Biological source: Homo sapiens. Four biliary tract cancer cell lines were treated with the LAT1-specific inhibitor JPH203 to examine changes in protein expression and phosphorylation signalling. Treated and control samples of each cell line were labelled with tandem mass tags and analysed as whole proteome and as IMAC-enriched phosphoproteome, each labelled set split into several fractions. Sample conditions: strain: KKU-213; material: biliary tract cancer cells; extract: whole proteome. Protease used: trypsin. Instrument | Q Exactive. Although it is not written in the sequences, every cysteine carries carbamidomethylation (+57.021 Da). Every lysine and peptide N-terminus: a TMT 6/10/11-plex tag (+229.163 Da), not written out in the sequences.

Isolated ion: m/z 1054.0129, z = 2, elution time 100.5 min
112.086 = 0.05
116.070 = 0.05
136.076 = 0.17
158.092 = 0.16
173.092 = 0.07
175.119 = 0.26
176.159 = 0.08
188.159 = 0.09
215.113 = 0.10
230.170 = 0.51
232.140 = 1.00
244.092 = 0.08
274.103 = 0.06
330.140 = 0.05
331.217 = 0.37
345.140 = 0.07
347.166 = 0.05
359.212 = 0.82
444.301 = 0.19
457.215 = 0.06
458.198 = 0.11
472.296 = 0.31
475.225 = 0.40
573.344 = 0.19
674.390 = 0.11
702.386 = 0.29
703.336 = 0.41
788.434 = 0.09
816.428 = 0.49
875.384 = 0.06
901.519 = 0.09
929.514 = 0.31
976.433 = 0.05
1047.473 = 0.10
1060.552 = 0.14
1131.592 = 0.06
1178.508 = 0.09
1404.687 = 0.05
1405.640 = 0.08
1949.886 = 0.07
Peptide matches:
1) EITENLMATGDLDQDGR, probability 0.99
Modified residues: only the fixed ones | Theoretical neutral mass: 2106.0102 Da | Mass error: +0.5 ppm | Share of listed intensity explained: 94% | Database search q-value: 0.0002 | From protein: Plastin-2 (LCP1, P13796) | Residues: 52-68 | Species: Homo sapiens | Measured neutral mass: 2106.011 Da | Residues whose order the peaks leave open: G10-D11, L12-D13
Assignments:
* 175.119 = y1
* 232.140 = y2
* 347.166 = y3
* 475.225 = y4
* 703.336 = y6
* 875.384 = y8
* 976.433 = y9
* 1047.473 = y10
* 1178.508 = y11
* 1405.640 = y13
* 359.212 = b1
* 472.296 = b2
* 573.344 = b3
* 702.386 = b4
* 816.428 = b5
* 929.514 = b6
* 1060.552 = b7
* 1131.592 = b8
* 1404.687 = b11
* 158.092 = y1-NH3
* 215.113 = y2-NH3
* 330.140 = y3-NH3
* 457.215 = y4-H2O
* 458.198 = y4-NH3
* 331.217 = a1
* 444.301 = a2
* 674.390 = a4
* 788.434 = a5
* 901.519 = a6
* 173.092 = AT internal
* 244.092 = EN internal
* 274.103 = TGD internal
* 345.140 = TEN internal
* 112.086 = imm R-NH3
* 230.170 = cleaved tag